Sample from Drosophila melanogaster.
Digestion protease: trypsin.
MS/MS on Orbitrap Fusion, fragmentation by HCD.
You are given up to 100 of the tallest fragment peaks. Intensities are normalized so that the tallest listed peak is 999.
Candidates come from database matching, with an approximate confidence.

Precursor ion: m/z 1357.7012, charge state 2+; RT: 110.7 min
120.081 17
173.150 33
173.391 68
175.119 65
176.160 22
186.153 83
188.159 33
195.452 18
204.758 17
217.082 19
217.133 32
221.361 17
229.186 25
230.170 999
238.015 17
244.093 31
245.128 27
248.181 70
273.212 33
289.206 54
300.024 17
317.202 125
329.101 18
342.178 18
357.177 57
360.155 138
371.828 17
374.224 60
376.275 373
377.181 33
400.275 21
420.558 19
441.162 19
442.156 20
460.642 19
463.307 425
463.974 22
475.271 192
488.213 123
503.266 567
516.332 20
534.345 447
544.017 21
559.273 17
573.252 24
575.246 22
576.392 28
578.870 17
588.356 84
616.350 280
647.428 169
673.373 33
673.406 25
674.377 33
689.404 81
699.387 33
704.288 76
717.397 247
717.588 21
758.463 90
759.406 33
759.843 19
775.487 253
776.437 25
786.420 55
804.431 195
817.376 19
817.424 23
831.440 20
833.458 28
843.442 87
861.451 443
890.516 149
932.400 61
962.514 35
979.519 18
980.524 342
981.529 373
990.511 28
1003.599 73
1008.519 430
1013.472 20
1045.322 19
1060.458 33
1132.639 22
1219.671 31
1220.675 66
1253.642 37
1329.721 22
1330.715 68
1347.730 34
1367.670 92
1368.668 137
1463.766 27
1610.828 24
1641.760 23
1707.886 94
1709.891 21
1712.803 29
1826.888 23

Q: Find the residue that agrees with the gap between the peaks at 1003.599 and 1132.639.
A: Gap of 129.040 observed, consistent with residue mass 129.043 for glutamate (E).

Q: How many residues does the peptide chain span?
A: Residues: 21.

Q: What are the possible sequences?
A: [TMT6plex]-SGELTSGFPFDQSEIDQIASK[TMT6plex]
Estimated confidence: 99%
Runners-up: none close

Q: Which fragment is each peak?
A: 120.081 is Imm-F, 217.082 is internal-SE, 217.133 is internal-FP-CO, 230.170 is cleaved tag, 244.093 is internal-DQ, 245.128 is internal-FP, 289.206 is a1+, 317.202 is b1+, 357.177 is internal-IDQ, 360.155 is internal-PFD, 374.224 is b2+, 376.275 is y1+, 463.307 is y2+, 475.271 is a3+, 488.213 is internal-PFDQ, 503.266 is b3+, 516.332 is y3-H2O+, 534.345 is y3+, 575.246 is internal-PFDQS, 588.356 is a4+, 616.350 is b4+, 647.428 is y4+, 689.404 is a5+, 699.387 is b5-H2O+, 704.288 is internal-PFDQSE, 717.397 is b5+, 758.463 is y5-NH3+, 775.487 is y5+, 776.437 is a6+, 786.420 is b6-H2O+, 804.431 is b6+, 833.458 is a7+, 843.442 is b7-H2O+, 861.451 is b7+, 890.516 is y6+, 980.524 is a8+, 981.529 is a8+ M+1, 990.511 is b8-H2O+, 1003.599 is y7+, 1008.519 is b8+, 1132.639 is y8+, 1219.671 is y9+, 1329.721 is y10-H2O+, 1330.715 is y10-NH3+, 1347.730 is y10+, 1367.670 is b11+, 1368.668 is b11+ M+1